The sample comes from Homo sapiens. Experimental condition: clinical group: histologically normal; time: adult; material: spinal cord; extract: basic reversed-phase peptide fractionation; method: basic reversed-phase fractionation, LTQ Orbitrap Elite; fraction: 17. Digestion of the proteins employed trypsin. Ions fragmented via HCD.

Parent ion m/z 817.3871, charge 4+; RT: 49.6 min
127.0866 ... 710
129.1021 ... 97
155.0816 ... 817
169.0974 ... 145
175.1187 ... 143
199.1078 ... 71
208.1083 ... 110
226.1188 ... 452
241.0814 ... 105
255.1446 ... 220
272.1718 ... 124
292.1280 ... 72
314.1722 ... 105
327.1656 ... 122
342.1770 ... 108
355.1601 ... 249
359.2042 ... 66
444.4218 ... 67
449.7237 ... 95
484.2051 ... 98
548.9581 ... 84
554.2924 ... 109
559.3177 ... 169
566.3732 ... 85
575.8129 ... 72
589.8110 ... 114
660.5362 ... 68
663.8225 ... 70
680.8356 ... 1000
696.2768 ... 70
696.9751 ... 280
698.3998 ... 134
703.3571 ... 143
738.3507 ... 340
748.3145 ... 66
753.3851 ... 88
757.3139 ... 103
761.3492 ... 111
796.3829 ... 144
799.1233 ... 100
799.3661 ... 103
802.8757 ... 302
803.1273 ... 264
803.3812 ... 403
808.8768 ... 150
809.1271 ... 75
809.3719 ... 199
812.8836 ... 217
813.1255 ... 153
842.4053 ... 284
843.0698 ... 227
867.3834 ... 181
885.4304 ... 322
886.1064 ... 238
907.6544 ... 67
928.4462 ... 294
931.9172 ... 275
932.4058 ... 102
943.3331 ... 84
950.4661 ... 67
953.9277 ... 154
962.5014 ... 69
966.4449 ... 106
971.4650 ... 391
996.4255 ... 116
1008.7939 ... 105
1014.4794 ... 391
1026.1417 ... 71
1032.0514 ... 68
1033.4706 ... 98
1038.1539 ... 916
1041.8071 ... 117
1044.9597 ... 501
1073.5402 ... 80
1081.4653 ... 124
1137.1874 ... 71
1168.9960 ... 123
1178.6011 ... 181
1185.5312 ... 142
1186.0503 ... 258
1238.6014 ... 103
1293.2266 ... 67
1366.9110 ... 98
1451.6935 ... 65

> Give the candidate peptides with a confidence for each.
GPAEEEKRPLAPEEEEDAGC[Carbamidomethyl]RDLESLSPR (99%)

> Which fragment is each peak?
127.0866 a2
155.0816 b2
169.0974 internal PA
175.1187 y1
208.1083 b3-H2O
226.1188 b3
255.1446 y2-NH3
272.1718 y2
327.1656 a4
342.1770 y3-NH3
355.1601 b4
359.2042 y3
484.2051 b5
554.2924 b10++
559.3177 y5
589.8110 b11++
680.8356 y12++
696.9751 y18+++
738.3507 y13++
802.8757 y14++
803.1273 y28++++
803.3812 y28++++ isotope
812.8836 prec-H2O++++
813.1255 prec-NH3++++
867.3834 y15++
885.4304 y23+++
928.4462 y24+++
931.9172 y16++
932.4058 b25+++
953.9277 b17++
971.4650 y25+++
996.4255 y17++
1014.4794 y26+++
1038.1539 y27+++
1044.9597 y18++
1178.6011 b11
1185.5312 y21++